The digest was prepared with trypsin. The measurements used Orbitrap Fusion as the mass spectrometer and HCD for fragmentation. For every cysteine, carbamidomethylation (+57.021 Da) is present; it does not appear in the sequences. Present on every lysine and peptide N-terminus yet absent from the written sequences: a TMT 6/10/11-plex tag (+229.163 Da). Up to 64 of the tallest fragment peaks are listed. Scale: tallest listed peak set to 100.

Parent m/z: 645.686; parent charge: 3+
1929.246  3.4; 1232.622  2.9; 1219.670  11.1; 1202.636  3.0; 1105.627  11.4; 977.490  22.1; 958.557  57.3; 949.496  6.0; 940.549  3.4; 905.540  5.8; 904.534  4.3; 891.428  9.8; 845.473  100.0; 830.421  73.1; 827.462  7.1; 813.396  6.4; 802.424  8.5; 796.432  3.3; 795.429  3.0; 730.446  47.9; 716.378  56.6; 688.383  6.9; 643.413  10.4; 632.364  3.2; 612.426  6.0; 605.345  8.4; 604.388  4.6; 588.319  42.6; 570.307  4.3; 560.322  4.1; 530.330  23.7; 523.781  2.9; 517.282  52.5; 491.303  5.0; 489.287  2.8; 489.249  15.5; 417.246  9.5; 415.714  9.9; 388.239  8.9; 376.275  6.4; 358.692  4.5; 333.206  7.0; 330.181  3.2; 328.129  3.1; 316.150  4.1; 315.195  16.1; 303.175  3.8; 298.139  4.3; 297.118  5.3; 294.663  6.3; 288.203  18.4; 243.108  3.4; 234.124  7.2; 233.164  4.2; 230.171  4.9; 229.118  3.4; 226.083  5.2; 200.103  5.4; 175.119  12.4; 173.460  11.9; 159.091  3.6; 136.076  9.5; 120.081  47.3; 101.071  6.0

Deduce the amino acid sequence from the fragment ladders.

With a charge of 3+, the precursor at m/z 645.686 amounts to 1934.036 Da as a neutral molecule.

y ions, from the C-terminus, starting at water plus a proton (19.018):
y1 175.119: +156.101 = R
y2 288.203: +113.084 = L/I
y3 417.246: +129.043 = E
y4 530.330: +113.084 = L/I
y5 643.413: +113.083 = L/I
y6 730.446: +87.033 = S
y7 845.473: +115.027 = D
y8 958.557: +113.084 = L/I
y9 1105.627: +147.070 = F
y10 1219.670: +114.043 = N
Last y ion to whole peptide (MH+): 715.37 = an open gap

b series, N-terminal residue first, counted from a proton (1.007):
b2 388.239: +387.232 = a gap that fits A + S, or G + T, after taking off the terminal +229.16 (order open)
b3 517.282: +129.043 = E
b4 588.319: +71.037 = A
b5 716.378: +128.059 = Q
b6 830.421: +114.043 = N
b7 977.490: +147.069 = F

Together the steps give [387.232]EAQNFLDSLLELR, with each open stretch written as its mass. Read L as L or I.

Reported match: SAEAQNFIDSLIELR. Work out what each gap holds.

Gap 387.232 -> [+229.1629]-SA (387.232)
Total: 1934.031 Da calculated, 1934.036 Da from the precursor.

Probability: 0.99
Ions assigned:
immonium Q 101.07
immonium F 120.08
y1 175.12
internal-AQ 200.10
internal-ID 229.12
intact tag 230.17
internal-QN 243.11
y2 288.20
internal-IDS-H2O 298.14
internal-IDS 316.15
b2 388.24
y3 417.25
a3 489.29
b3 517.28
y4 530.33
a4 560.32
b4-H2O 570.31
b4 588.32
y5 643.41
a5 688.38
b5 716.38
y6 730.45
a6 802.42
b6-NH3 813.40
y7-H2O 827.46
b6 830.42
y7 845.47
y8-H2O 940.55
a7 949.50
y8 958.56
b7 977.49
y9 1105.63
y10-NH3 1202.64
y10 1219.67